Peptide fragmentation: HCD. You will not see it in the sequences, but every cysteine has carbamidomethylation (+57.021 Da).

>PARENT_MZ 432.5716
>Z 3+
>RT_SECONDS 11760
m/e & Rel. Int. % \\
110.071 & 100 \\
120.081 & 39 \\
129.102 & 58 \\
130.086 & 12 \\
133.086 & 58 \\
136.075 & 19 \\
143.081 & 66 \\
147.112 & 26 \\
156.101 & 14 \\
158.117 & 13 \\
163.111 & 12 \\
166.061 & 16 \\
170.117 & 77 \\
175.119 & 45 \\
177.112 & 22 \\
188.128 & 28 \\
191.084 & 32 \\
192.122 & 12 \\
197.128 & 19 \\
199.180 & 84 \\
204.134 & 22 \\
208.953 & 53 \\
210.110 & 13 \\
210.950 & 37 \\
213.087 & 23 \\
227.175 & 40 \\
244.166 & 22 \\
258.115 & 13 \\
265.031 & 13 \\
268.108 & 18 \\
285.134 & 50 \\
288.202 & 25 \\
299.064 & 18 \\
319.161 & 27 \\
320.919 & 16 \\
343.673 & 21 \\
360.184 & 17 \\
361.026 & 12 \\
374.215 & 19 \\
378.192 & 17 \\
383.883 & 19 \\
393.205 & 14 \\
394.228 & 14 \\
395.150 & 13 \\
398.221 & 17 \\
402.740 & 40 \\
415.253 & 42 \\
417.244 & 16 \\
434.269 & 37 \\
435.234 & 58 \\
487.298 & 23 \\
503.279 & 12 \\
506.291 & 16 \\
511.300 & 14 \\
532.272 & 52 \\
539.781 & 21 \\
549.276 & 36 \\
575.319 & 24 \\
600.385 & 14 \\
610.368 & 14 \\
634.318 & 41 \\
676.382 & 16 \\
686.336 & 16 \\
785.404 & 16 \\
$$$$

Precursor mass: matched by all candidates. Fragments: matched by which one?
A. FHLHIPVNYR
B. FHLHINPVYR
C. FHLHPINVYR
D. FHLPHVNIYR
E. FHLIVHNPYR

E, which is FHLIVHNPYR. The number of matched b and y ions is 4 for A, 4 for B, 4 for C, 4 for D and 13 for E.

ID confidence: confident, 99%
What each peak is: 110.07 [Imm-H] | 120.08 [Imm-F] | 136.08 [Imm-Y] | 175.12 [y1] | 285.13 [b2] | 343.67 [y5²⁺] | 374.22 [b6²⁺] | 393.21 [y6²⁺] | 398.22 [b3] | 435.23 [y3] | 506.29 [y8²⁺] | 511.30 [b4] | 549.28 [y4] | 610.37 [b5] | 686.34 [y5] | 785.40 [y6]